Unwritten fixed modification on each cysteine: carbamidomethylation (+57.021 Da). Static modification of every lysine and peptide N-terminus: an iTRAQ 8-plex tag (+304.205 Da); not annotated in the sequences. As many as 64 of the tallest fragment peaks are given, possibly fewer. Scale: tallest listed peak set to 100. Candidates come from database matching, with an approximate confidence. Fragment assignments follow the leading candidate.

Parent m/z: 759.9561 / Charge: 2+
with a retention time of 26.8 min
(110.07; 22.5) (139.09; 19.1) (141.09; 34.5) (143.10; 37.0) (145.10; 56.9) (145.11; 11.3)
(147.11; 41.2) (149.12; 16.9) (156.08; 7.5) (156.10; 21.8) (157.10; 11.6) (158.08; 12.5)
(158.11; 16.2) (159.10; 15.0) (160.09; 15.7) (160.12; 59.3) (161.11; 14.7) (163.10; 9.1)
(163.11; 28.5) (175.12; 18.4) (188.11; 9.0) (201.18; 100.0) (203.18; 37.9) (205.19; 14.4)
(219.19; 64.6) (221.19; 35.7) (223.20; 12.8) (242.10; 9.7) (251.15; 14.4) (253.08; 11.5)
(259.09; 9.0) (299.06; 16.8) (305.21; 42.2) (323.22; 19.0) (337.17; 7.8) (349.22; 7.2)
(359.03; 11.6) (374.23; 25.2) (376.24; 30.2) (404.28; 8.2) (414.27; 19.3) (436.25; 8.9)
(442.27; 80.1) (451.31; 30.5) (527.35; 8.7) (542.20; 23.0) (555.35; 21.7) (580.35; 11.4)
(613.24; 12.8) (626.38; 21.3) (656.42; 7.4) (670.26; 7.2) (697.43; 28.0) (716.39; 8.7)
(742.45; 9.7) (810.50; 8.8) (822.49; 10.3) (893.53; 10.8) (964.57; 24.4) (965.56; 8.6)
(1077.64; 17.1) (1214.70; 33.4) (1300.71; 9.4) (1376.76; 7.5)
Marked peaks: 110.07 -> imm H; 305.21 -> cleaved tag; 349.22 -> b4(2+); 414.27 -> a1; 442.27 -> b1; 451.31 -> y1; 527.35 -> a2; 555.35 -> b2; 580.35 -> y2; 626.38 -> b3; 697.43 -> b4; 810.50 -> b5; 822.49 -> y4; 893.53 -> y5; 964.57 -> y6; 1077.64 -> y7
Sequence: HIAAIEEK (prob. 0.99)
Modifications: only the fixed ones
Formula: C54[13C]14H115N17[15N]2O19
Matched intensity: 26%
Bond coverage: 7 of 7
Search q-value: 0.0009
Source protein: SPARC-like protein (A0A7D5R6B9)
Protein's organism: Penaeus vannamei
Order not fixed by the main ion series: none

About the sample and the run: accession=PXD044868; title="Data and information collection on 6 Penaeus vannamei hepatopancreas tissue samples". In terms of species, the sample is from Penaeus vannamei. Sample details: material: hepatopancreas; treatment: white spot syndrome virus infection; time: 12 h post infection. Digestion was done with trypsin. The data come from Q Exactive HF.